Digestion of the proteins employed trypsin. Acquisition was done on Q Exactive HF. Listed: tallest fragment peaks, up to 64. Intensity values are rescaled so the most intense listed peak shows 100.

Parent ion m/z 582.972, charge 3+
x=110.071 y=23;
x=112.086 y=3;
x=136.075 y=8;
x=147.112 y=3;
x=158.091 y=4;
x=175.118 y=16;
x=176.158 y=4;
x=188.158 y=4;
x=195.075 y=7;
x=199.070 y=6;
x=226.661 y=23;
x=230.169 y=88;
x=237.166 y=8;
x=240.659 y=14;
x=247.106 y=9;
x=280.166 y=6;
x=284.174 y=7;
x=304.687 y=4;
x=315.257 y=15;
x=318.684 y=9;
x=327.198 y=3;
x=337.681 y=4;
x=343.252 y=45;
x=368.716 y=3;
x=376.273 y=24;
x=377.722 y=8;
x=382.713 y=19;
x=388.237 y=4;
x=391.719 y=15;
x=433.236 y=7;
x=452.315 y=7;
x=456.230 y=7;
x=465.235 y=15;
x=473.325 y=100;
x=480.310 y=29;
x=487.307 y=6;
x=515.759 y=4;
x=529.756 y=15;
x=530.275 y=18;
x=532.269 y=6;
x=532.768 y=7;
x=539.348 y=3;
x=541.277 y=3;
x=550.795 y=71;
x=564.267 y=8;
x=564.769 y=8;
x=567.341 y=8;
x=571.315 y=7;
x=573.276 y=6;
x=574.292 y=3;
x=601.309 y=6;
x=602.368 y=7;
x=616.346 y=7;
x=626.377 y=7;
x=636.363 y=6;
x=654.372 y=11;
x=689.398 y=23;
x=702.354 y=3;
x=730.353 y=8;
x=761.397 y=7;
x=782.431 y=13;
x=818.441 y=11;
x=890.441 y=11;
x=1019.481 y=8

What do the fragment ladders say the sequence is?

The precursor's neutral mass is 1745.894 Da, given m/z 582.972 and charge 3+.

y series, reading in from the C-terminus, initial value water plus a proton (19.018):
y1 376.273: +357.255 = K(+229.16)
y2 473.325: +97.052 = P
y3 602.368: +129.043 = E
y4 689.398: +87.030 = S
y5 818.441: +129.043 = E
Spacing between the final y ion and MH+: 928.46 = a gap of unknown composition

b series, N-terminal end first, starting from the mass of a proton (1.007):
b1 343.252: +342.245 = L/I with the terminal +229.16
b2 480.310: +137.058 = H
b3 567.341: +87.031 = S
b4 654.372: +87.031 = S
b5 782.431: +128.059 = Q

The complement of y 818.441 lies 147.04 from b 782.431: M(+15.99)

The peptide comes out as [TMT6plex]-LHSSQM[Oxidation]ESEPK[TMT6plex], calculated mass 1745.902 Da. These steps cannot tell L from I.

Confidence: 0.99
Fragment annotation:
110.071	imm H
230.169	intact tag
237.166	y2++
240.659	b2++
284.174	b3++
315.257	a1
318.684	b4-H2O++
343.252	b1
376.273	y1
382.713	b5-H2O++
391.719	b5++
452.315	a2
456.230	b6-H2O++
465.235	b6++
473.325	y2
480.310	b2
529.756	b7++
539.348	a3
564.267	b8-H2O++
564.769	b8-H2O++ isotope
567.341	b3
573.276	b8++
602.368	y3
626.377	a4
636.363	b4-H2O
654.372	b4
689.398	y4
782.431	b5
818.441	y5